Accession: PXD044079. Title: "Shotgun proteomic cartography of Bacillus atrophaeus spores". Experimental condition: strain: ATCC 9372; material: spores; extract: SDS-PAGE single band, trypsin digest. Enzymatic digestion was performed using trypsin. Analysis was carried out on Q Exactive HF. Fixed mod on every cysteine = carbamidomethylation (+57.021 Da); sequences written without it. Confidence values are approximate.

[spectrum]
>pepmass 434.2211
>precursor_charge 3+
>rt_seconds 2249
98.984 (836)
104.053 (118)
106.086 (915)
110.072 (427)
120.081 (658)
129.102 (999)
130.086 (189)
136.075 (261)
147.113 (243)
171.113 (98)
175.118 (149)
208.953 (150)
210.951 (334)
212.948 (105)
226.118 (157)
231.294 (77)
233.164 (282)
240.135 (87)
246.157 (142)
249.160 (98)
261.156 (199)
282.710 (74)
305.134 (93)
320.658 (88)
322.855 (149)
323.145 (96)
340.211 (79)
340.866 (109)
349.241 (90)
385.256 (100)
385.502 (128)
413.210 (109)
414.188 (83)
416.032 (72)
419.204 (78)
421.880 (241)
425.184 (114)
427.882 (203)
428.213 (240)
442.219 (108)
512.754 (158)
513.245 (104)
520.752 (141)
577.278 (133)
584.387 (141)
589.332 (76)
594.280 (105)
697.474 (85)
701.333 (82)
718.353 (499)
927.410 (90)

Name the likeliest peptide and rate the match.
LFNAHPTGAMNK
Probability: 99%

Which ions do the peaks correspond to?
104.053: imm(M) | 110.072: imm(H) | 120.081: imm(F) | 129.102: y1-H2O | 130.086: y1-NH3 | 147.113: y1 | 233.164: a2 | 261.156: b2 | 323.145: int. NAH | 419.204: y8-H2O++ | 428.213: y8++ | 520.752: b10++ | 594.280: y11++ | 701.333: y7-NH3 | 718.353: y7

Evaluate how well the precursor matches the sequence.
Expected m/z 434.2204; deviation +1.6 ppm.